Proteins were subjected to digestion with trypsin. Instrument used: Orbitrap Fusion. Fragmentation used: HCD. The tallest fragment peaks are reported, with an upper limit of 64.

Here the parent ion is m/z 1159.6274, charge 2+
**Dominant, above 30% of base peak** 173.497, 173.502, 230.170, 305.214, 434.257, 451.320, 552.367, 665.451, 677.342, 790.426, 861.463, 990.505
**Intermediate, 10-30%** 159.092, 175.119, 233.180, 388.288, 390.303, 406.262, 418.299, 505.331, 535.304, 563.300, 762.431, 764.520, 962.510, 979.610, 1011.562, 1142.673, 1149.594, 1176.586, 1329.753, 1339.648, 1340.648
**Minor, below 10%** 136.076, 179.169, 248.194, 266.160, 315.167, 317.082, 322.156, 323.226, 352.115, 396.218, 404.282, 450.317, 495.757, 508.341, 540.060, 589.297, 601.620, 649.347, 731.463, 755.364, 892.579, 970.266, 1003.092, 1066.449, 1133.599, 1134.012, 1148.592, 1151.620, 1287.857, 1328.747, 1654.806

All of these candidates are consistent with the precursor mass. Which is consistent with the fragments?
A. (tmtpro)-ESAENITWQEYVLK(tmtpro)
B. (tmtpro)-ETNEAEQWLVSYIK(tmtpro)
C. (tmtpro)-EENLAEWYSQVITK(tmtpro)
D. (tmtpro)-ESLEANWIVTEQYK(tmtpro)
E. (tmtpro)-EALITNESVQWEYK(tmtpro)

Chosen: C ((tmtpro)-EENLAEWYSQVITK(tmtpro)).

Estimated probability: 0.99
Peak assignments:
451.320 → y1 +K(tmtpro)
552.367 → y2 +T
665.451 → y3 +I
764.520 → y4 +V
892.579 → y5 +Q
979.610 → y6 +S
1142.673 → y7 +Y
1328.747 → y8 +W
434.257 → b1 +(tmtpro)-E
563.300 → b2 +E
677.342 → b3 +N
790.426 → b4 +L
861.463 → b5 +A
990.505 → b6 +E
1176.586 → b7 +W
1339.648 → b8 +Y
406.262 → a1
535.304 → a2
649.347 → a3
762.431 → a4
962.510 → a6
1148.592 → a7
315.167 → internal SQV
136.076 → Imm-Y
159.092 → Imm-W
305.214 → tag ion
1149.594 → a7 13C
1329.753 → y8 13C
1340.648 → b8 13C